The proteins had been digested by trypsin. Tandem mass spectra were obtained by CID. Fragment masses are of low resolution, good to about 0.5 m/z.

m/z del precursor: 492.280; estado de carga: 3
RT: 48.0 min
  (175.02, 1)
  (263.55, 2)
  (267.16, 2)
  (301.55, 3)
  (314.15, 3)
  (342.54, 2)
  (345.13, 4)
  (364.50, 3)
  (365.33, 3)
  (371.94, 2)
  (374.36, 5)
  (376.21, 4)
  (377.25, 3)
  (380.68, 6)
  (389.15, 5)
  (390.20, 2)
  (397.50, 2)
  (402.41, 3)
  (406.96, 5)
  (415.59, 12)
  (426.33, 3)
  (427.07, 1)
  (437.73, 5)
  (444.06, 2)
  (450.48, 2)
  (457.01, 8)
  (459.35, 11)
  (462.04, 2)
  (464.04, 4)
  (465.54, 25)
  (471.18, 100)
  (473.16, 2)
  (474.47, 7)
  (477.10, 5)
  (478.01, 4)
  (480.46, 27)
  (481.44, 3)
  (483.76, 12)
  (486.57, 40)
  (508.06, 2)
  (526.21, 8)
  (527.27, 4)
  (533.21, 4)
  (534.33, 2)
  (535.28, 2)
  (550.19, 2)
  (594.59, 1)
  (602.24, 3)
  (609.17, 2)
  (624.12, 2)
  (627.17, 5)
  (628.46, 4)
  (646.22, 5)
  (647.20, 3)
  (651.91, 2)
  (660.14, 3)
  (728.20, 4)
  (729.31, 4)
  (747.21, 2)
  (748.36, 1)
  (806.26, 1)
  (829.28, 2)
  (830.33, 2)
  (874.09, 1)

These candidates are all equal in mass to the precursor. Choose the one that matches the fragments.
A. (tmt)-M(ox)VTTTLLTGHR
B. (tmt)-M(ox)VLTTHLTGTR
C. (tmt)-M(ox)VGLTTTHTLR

C; (tmt)-M(ox)VGLTTTHTLR. b and y ions matched: 3 for A, 5 for B and 16 for C.

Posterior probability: 0.99
Explained peaks: {"y4++": 263.55, "y5++": 314.15, "y3": 389.15, "y3 iso1": 390.20, "y7++ or b6-H2O++": 415.59, "precursor-H2O+++": 486.57, "y4": 526.21, "y4 iso1": 527.27, "b3": 533.21, "y5": 627.17, "b4": 646.22, "y6": 728.20, "y7": 829.28, "b6-H2O": 830.33}